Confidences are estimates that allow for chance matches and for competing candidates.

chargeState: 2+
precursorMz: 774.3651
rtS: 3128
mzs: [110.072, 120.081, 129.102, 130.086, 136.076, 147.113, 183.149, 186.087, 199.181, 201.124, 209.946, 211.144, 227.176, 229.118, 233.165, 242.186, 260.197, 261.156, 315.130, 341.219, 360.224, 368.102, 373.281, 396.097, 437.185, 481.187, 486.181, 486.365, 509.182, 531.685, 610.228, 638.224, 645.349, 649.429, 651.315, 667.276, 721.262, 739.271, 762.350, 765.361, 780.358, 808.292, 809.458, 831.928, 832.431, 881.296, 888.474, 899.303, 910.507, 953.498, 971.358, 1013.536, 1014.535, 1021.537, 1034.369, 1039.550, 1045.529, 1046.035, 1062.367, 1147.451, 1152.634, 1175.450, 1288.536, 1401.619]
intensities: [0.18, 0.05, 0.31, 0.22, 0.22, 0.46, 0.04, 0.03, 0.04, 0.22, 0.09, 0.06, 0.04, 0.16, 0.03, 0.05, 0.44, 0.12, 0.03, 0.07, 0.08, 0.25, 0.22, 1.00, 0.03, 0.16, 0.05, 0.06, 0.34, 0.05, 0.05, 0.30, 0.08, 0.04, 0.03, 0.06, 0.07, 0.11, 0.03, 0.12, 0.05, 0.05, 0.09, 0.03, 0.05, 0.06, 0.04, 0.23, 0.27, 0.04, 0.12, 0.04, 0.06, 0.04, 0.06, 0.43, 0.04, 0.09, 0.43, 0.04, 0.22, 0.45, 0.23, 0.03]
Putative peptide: C(+39.99)DHLETC(+57.02)YLLLK, moderate
Fragment matches: [(147.11, "y1"), (260.20, "y2"), (373.28, "y3"), (486.37, "y4"), (649.43, "y5"), (809.46, "y6"), (910.51, "y7"), (1039.55, "y8"), (1152.63, "y9"), (645.35, "y10^2"), (396.10, "b3"), (509.18, "b4"), (638.22, "b5"), (739.27, "b6"), (899.30, "b7"), (1062.37, "b8"), (531.69, "b8^2"), (1175.45, "b9"), (1288.54, "b10"), (1401.62, "b11"), (129.10, "y1-H2O"), (130.09, "y1-NH3"), (242.19, "y2-H2O"), (1021.54, "y8-H2O"), (721.26, "b6-H2O"), (881.30, "b7-H2O"), (368.10, "a3"), (481.19, "a4"), (610.23, "a5"), (1034.37, "a8"), (1147.45, "a9"), (765.36, "p-H2O^2"), (199.18, "int(LL-CO)"), (227.18, "int(LL)"), (437.19, "int(C(+57.02)YL)"), (110.07, "imm H"), (136.08, "imm Y")]

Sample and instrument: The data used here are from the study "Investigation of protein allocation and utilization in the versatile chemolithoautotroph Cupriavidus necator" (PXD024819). The biological source of the sample is Cupriavidus necator H16. Sample conditions: strain: H16 (DSM 428); genome: GCA_000009285.2; material: whole cells; setting: chemostat steady state; medium: minimal medium, ammonium limitation (fructose carbon source); dilution rate: 0.25 per hour. The protease used was trypsin. The instrument in this experiment was Q Exactive HF; ions were fragmented by HCD.